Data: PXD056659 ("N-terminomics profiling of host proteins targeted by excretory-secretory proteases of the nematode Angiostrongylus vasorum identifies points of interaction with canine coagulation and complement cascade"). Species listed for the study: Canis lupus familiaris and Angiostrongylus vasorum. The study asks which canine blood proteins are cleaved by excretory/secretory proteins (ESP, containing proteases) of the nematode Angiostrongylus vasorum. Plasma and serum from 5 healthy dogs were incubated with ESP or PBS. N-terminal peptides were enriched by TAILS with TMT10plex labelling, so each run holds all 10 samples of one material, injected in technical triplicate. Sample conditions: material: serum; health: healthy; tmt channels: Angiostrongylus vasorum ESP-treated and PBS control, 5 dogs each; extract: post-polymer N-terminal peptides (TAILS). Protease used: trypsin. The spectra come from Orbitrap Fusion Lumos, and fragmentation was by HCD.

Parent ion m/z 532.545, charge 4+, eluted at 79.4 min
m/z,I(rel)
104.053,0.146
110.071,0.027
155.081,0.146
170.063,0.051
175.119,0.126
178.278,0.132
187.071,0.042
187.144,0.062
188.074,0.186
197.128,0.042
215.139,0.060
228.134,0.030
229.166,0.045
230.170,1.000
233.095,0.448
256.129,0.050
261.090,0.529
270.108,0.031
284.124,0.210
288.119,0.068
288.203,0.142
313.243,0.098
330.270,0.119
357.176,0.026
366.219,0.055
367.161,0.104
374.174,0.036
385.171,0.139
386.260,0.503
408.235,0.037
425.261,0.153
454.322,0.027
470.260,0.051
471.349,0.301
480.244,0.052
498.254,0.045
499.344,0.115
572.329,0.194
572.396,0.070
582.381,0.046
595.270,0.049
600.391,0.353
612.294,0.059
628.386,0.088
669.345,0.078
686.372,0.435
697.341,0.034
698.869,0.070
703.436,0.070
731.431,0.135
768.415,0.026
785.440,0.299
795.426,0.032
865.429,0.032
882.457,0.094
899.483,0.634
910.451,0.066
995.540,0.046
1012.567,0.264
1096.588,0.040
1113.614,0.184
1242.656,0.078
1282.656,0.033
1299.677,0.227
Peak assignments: 175.119 (y_1+ +R); 288.203 (y_2+ +L); 425.261 (y_3+ +H); 572.329 (y_4+ +F); 686.372 (y_5+ +N); 785.440 (y_6+ +V); 899.483 (y_7+ +N); 1012.567 (y_8+ +L); 1113.614 (y_9+ +T); 1242.656 (y_10+ +E); 1299.677 (y_11+ +G); 698.869 (y_12++ +P); 261.090 (b_2+ +ME); 374.174 (b_3+ +L); 731.431 (b_4+ +K[TMT6plex]); 366.219 (b_4++); 408.235 (y_3-NH3+); 669.345 (y_5-NH3+); 768.415 (y_6-NH3+); 882.457 (y_7-NH3+); 995.540 (y_8-NH3+); 1096.588 (y_9-NH3+); 1282.656 (y_11-NH3+); 233.095 (a_2+); 703.436 (a_4+); 155.081 (internal-PG); 187.071 (internal-GE); 187.144 (internal-TL-CO); 197.128 (internal-TL-H2O); 215.139 (internal-TL); 228.134 (internal-LN); 270.108 (internal-GET-H2O); 284.124 (internal-PGE); 288.119 (internal-GET); 385.171 (internal-PGET); 471.349 (internal-LK[TMT6plex]); 498.254 (internal-PGETL); 582.381 (internal-ELK[TMT6plex]-H2O); 600.391 (internal-ELK[TMT6plex]); 612.294 (internal-PGETLN); 104.053 (imm M); 110.071 (imm H); 230.170 (intact tag)
Proposed peptides: {"MELK[TMT6plex]PGETLNVNFHLR": 0.99}
Chemical formula: C92[13C]4H156N25[15N]O26S; Explained intensity: 79%; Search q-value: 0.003; Source protein: Complement C3 (C3, A0A8C0NYP3); Position in protein: 511-526; Measured neutral mass: 2126.151 Da